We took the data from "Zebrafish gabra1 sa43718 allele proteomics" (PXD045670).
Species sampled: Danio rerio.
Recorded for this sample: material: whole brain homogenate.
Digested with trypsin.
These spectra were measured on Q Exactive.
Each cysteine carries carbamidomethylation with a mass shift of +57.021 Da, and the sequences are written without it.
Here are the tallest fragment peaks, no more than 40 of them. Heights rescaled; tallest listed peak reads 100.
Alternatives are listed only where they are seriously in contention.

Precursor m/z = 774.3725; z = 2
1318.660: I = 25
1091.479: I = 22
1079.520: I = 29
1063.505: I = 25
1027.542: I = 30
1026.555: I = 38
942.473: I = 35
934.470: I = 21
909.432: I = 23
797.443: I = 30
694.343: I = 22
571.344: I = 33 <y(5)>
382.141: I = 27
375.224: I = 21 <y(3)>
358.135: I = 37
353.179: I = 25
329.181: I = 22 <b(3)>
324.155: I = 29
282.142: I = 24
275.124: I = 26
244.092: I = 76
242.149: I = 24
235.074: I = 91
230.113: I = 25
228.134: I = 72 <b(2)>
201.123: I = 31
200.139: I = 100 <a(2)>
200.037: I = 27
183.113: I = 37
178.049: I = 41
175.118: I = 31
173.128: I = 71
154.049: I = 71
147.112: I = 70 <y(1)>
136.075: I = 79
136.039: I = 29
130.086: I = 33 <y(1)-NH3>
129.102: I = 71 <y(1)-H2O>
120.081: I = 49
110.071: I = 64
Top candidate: NLTQEDM[Oxidation]EPVLDK - 90%
Chemical formula: C64H106N16O26S
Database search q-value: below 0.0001
Protein's organism: Danio rerio
Order taken from the database: N1-L2, Q4-E8, P9-V10, L11-D12